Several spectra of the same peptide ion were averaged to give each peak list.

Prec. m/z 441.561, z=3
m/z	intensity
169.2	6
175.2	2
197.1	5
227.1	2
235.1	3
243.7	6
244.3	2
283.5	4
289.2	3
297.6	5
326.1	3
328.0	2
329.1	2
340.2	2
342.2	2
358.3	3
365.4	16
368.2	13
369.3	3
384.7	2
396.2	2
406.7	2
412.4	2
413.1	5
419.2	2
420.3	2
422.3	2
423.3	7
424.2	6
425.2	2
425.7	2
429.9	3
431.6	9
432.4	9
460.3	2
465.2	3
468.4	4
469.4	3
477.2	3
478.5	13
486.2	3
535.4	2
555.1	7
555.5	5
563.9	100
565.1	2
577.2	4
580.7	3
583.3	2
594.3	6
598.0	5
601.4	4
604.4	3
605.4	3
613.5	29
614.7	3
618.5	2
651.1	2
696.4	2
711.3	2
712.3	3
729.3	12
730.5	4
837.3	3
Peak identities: [(169.2, "a2"), (197.1, "b2"), (358.3, "y3"), (365.4, "y7^2+"), (368.2, "b4"), (369.3, "b4 isotope"), (429.9, "y8^2+"), (465.2, "b5"), (478.5, "y9^2+"), (563.9, "y11^2+"), (594.3, "b6"), (601.4, "y5"), (613.5, "y12^2+"), (729.3, "y7"), (837.3, "b9")]
Candidates, best first:
1. PVGNPEGADKPNK: 99%
Mods: none
Calculated monoisotopic mass: 1321.6626 Da
Protein: Fructose-bisphosphate aldolase (fba1, P36580)

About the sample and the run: Biological source: Schizosaccharomyces pombe. The technique used to fragment the peptides was CID. MS2 resolution: low (0.5 m/z tolerance).